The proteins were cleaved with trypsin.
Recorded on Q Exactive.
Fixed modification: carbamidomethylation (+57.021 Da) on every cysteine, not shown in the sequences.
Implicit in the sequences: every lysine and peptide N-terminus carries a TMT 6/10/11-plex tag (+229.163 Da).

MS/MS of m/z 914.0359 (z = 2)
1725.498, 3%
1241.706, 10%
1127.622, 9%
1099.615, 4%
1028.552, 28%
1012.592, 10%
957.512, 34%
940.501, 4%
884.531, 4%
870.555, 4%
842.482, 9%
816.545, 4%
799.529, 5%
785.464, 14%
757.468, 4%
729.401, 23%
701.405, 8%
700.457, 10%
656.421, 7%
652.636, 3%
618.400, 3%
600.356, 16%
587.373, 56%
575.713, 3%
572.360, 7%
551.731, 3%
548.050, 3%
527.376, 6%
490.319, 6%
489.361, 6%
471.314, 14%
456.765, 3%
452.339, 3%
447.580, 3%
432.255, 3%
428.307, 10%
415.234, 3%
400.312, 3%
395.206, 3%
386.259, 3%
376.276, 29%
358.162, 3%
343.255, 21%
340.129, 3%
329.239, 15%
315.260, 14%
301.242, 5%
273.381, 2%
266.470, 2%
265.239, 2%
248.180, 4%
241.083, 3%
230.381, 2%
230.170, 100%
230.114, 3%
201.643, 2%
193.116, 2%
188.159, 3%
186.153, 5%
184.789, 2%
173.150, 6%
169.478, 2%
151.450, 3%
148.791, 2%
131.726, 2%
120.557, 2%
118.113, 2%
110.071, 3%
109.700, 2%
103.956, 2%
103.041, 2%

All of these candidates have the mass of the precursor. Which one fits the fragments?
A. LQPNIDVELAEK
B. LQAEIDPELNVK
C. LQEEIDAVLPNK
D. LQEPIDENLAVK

LQEEIDAVLPNK, choice C. Match counts for b and y ions: 3 for A, 3 for B, 14 for C and 4 for D.

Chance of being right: 99%
Ions assigned: y1 at 376.276 | y2 at 490.319 | y3 at 587.373 | y4 at 700.457 | y5 at 799.529 | y6 at 870.555 | b1 at 343.255 | b2 at 471.314 | b3 at 600.356 | b4 at 729.401 | b5 at 842.482 | b6 at 957.512 | b7 at 1028.552 | b8 at 1127.622 | a1 at 315.260 | a3 at 572.360 | a4 at 701.405 | a8 at 1099.615 | EID internal at 358.162 | intact tag at 230.170